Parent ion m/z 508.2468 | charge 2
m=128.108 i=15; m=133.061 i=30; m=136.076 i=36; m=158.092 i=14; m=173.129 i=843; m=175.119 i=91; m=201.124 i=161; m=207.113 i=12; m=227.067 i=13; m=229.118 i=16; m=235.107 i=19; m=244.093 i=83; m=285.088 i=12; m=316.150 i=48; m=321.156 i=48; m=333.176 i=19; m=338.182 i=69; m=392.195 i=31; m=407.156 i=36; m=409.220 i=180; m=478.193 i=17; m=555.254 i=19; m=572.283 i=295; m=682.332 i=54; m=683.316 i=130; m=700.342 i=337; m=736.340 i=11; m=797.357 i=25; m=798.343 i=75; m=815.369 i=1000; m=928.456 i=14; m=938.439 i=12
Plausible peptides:
- SLDQYAYR - 99%
PTMs: none; Theoretical neutral mass: 1014.4771 Da; Precursor error: +2.0 ppm; Bonds covered: 7 of 7; Neutral mass: 1014.479 Da
Annotated peaks:
mz,ion
175.119,y1 +R
338.182,y2 +Y
409.220,y3 +A
572.283,y4 +Y
700.342,y5 +Q
815.369,y6 +D
928.456,y7 +L
201.124,b2 +SL
316.150,b3 +D
158.092,y1-NH3
321.156,y2-NH3
392.195,y3-NH3
555.254,y4-NH3
683.316,y5-NH3
797.357,y6-H2O
798.343,y6-NH3
173.129,a2
207.113,YA-CO internal
229.118,LD internal
235.107,YA internal
244.093,DQ internal
407.156,DQY internal
478.193,DQYA internal
136.076,imm. Y

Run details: Species listed for the study: Spodoptera frugiperda and Trichoplusia ni. Conditions of this sample: strain: High Five; material: cells; extract: tryptic peptides, high pH reversed-phase prefractionated; method: MaxQuant Andromeda peak list, HCD FTMS. Protein digestion was performed with trypsin. Fragments with a clear isotope pattern were recalculated as singly charged ions.